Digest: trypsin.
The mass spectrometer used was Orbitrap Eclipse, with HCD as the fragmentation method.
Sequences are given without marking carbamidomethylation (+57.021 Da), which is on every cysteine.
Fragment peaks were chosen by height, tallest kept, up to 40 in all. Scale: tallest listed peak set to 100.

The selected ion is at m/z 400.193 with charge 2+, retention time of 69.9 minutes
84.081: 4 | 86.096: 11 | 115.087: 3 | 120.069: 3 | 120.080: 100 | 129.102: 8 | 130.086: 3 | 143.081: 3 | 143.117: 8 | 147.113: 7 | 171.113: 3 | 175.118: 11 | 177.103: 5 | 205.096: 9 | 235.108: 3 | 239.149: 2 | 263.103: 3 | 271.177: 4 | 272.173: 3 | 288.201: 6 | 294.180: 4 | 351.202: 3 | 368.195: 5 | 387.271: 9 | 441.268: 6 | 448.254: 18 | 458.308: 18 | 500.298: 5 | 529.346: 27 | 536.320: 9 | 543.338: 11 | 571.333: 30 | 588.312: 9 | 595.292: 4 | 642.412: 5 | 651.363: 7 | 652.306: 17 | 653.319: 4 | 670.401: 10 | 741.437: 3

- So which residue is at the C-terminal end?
  K = lysine.

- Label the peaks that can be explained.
  147.113 -> y1 +K; 294.180 -> y2 +F; 351.202 -> y3 +G; 448.254 -> y4 +P; 595.292 -> y5 +M(ox); 652.306 -> y6 +G; 205.096 -> b2 +FG; 129.102 -> y1-H2O; 130.086 -> y1-NH3; 588.312 -> y6-CH4SO; 177.103 -> a2; 368.195 -> p-CH4SO 2+; 84.081 -> imm K-NH3; 120.080 -> imm F

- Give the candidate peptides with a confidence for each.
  {"FGM(ox)PGFK": "99%"}
Likely also present: VRPFAVAAVLR [z=3] - 175.118 -> y1; 288.201 -> y2; 387.271 -> y3; 458.308 -> y4; 500.298 -> b4; 529.346 -> y5; 571.333 -> b5; 670.401 -> b6; 741.437 -> b7